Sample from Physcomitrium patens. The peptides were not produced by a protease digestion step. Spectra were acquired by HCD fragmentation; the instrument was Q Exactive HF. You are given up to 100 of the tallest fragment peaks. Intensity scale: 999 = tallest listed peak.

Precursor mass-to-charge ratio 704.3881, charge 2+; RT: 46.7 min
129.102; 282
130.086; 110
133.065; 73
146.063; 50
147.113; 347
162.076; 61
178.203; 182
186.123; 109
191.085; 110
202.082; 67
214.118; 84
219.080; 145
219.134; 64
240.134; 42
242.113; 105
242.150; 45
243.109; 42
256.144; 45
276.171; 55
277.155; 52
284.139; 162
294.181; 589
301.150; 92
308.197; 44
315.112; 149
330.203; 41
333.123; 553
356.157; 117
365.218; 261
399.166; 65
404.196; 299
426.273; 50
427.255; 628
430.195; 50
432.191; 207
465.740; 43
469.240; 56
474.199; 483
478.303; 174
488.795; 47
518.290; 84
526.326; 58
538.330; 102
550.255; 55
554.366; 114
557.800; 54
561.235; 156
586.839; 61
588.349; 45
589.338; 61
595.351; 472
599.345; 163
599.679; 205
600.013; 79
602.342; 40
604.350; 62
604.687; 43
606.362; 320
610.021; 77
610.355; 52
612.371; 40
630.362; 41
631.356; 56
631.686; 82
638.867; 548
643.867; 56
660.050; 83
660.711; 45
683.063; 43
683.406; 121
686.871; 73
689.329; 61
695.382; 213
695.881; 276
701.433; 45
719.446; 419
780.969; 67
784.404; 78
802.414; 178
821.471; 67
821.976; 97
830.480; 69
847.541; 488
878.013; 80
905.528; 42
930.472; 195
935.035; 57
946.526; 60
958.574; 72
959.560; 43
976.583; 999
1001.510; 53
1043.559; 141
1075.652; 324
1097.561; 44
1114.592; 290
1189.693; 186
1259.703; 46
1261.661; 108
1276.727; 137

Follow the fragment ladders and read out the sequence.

The neutral mass calculated from the precursor m/z 704.3881 and charge 2+ is 1406.762 Da.

y series, reading in from the C-terminus, initial value water plus a proton (19.018):
y1 147.113: +128.095 = K
y2 294.181: +147.068 = F
y3 365.218: +71.037 = A
y4 478.303: +113.085 = L/I
y5 606.362: +128.059 = Q
y6 719.446: +113.084 = L/I
y7 847.541: +128.095 = K
y8 976.583: +129.042 = E
y9 1075.652: +99.069 = V
y10 1189.693: +114.041 = N
y11 1276.727: +87.034 = S
The last y ion falls 131.04 short of MH+, which corresponds to M

Take a proton (1.007) as the start and read the b series from the N-terminus:
b2 219.080: +218.073 = a mass that would fit A + M(+15.99), or M + S
b3 333.123: +114.043 = N
b4 432.191: +99.068 = V
b5 561.235: +129.044 = E
b6 689.329: +128.094 = K
b7 802.414: +113.085 = L/I
b8 930.472: +128.058 = Q
b9 1043.559: +113.087 = L/I
b10 1114.592: +71.033 = A
b11 1261.661: +147.069 = F
From the last b ion to the whole peptide (MH+ - H2O): 128.10 = K

The assignment is MSNVEKIQLAFK, and calculation gives its mass as 1406.759 Da. Note that the steps do not separate L from I.

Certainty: 0.99
Ion assignments:
y1-H2O 129.102
y1-NH3 130.086
y1 147.113
int NV-CO 186.123
a2 191.085
int SN 202.082
int NV 214.118
b2 219.080
int IQ 242.150
y2-H2O 276.171
y2-NH3 277.155
y2 294.181
int SNV 301.150
b3-H2O 315.112
b3 333.123
y3 365.218
a4 404.196
int IQLA 426.273
int SNVE 430.195
b4 432.191
b8^2 465.740
y4 478.303
y8^2 488.795
y9^2 538.330
b10^2 557.800
b5 561.235
y10-NH3^2 586.839
y5-NH3 589.338
y10^2 595.351
y5 606.362
y11^2 638.867
b6 689.329
parent-H2O^2 695.382
parent-NH3^2 695.881
y6 719.446
b7-H2O 784.404
b7 802.414
y7 847.541
b8 930.472
y8-H2O 958.574
y8-NH3 959.560
y8 976.583
b9 1043.559
y9 1075.652
b10-NH3 1097.561
b10 1114.592
y10 1189.693
y11-NH3 1259.703
b11 1261.661
y11 1276.727